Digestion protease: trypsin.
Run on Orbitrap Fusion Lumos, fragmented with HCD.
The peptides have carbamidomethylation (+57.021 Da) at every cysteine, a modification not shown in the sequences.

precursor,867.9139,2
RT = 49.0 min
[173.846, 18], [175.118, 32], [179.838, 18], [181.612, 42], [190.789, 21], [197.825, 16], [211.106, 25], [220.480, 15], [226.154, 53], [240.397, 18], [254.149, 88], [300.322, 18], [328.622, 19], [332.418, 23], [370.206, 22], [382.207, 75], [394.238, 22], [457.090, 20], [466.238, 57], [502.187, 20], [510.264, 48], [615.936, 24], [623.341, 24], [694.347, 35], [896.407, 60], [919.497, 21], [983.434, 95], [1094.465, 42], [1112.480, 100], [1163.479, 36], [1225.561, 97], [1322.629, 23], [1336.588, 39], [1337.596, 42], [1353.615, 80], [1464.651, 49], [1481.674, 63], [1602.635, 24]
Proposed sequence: [Delta:H(2)C(2)]-VQQQLESSDLDQYR (fairly confident, 85%)
Mods: an acetaldehyde adduct on the N-terminus
Error: -5.1 ppm
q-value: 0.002
Order not shown by the fragments: V1-Q2, S8-D9, L10-D11, Q12-Y13
Fragment ions: 175.118 [y1], 466.238 [y3], 694.347 [y5], 896.407 [y7], 983.434 [y8], 1112.480 [y9], 1225.561 [y10], 1353.615 [y11], 1481.674 [y12], 254.149 [b2], 382.207 [b3], 510.264 [b4], 623.341 [b5], 1094.465 [y9-H2O], 1336.588 [y11-NH3], 1464.651 [y12-NH3], 226.154 [a2], 370.206 [internal QQL], 1337.596 [y11-NH3 iso1]